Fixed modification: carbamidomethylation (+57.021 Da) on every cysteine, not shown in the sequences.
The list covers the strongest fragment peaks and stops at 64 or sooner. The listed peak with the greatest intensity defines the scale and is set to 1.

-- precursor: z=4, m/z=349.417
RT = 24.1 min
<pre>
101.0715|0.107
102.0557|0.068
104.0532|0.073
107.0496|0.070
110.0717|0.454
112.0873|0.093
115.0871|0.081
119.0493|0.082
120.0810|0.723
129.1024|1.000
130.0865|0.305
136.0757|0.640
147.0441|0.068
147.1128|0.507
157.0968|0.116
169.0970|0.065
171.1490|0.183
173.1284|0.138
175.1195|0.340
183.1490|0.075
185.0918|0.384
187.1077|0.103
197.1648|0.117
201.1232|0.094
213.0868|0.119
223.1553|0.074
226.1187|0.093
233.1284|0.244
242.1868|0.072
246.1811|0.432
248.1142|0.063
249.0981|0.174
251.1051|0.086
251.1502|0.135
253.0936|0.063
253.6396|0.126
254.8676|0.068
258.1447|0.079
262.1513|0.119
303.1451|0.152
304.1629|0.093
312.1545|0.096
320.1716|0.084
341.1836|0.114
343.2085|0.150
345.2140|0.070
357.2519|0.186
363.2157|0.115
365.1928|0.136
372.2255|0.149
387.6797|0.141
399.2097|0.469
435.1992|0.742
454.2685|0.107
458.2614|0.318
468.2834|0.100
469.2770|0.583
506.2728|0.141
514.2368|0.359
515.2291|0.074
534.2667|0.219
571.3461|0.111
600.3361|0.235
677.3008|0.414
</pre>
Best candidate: YRDVSPYDHSR
Est. probability: 0.99
Monoisotopic mass: 1393.6375 Da
Cleavages seen: 9 of 10
Protein: Tyrosine-protein phosphatase non-receptor type 2 (PTPN2, P17706)
Protein's organism: Homo sapiens
Neutral mass: 1393.639 Da
Stretches of unproven order: Y1-R2
Ions assigned:
<pre>
101.0715|0.107 none
102.0557|0.068 none
104.0532|0.073 none
107.0496|0.070 none
110.0717|0.454 H immonium
112.0873|0.093 R-NH3 immonium
115.0871|0.081 none
119.0493|0.082 none
120.0810|0.723 none
129.1024|1.000 none
130.0865|0.305 none
136.0757|0.640 Y immonium
147.0441|0.068 none
147.1128|0.507 none
157.0968|0.116 none
169.0970|0.065 none
171.1490|0.183 none
173.1284|0.138 none
175.1195|0.340 y1+
183.1490|0.075 none
185.0918|0.384 none
187.1077|0.103 none
197.1648|0.117 none
201.1232|0.094 none
213.0868|0.119 none
223.1553|0.074 none
226.1187|0.093 none
233.1284|0.244 none
242.1868|0.072 none
246.1811|0.432 none
248.1142|0.063 none
249.0981|0.174 none
251.1051|0.086 none
251.1502|0.135 none
253.0936|0.063 none
253.6396|0.126 none
254.8676|0.068 none
258.1447|0.079 none
262.1513|0.119 y2+
303.1451|0.152 b2-NH3+
304.1629|0.093 none
312.1545|0.096 none
320.1716|0.084 b2+
341.1836|0.114 none
343.2085|0.150 none
345.2140|0.070 none
357.2519|0.186 none
363.2157|0.115 none
365.1928|0.136 none
372.2255|0.149 none
387.6797|0.141 y6++
399.2097|0.469 y3+
435.1992|0.742 b3+
454.2685|0.107 none
458.2614|0.318 none
468.2834|0.100 none
469.2770|0.583 none
506.2728|0.141 a4+
514.2368|0.359 y4+
515.2291|0.074 none
534.2667|0.219 b4+
571.3461|0.111 none
600.3361|0.235 none
677.3008|0.414 y5+
</pre>

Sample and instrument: The sample was obtained from Homo sapiens. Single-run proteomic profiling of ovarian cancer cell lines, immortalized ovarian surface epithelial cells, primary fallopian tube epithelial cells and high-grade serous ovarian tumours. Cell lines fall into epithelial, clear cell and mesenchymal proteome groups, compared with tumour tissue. Digest: trypsin. Fragmentation | HCD.